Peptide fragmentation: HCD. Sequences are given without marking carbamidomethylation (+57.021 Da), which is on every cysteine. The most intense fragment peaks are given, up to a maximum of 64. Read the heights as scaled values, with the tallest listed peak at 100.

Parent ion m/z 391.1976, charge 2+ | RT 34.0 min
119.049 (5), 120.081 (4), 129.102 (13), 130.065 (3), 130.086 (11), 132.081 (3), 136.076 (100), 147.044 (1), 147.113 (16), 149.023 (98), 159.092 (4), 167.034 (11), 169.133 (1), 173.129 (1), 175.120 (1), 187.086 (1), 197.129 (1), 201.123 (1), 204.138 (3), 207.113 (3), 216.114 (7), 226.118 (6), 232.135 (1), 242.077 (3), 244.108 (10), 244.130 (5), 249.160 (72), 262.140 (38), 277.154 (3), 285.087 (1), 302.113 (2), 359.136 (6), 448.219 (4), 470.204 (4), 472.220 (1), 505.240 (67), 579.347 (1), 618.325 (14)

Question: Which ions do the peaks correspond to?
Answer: [(147.113, "y1"), (262.140, "y2"), (448.219, "y3"), (505.240, "y4"), (618.325, "y5"), (277.154, "b2"), (129.102, "y1-H2O"), (130.086, "y1-NH3"), (244.130, "y2-H2O"), (249.160, "a2"), (216.114, "internal GW-CO"), (244.108, "internal GW"), (302.113, "internal WD"), (359.136, "internal GWD"), (472.220, "internal IGWD"), (136.076, "Imm-Y"), (159.092, "Imm-W")]

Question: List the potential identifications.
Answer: YIGWDK, 99%

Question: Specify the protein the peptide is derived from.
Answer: Proteasome subunit alpha type-4 (PSMA4, P25789), residues 136 to 141.

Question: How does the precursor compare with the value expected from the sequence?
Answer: Calculated m/z 391.1976 implies an error of 0.0 ppm.

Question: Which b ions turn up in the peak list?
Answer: b2.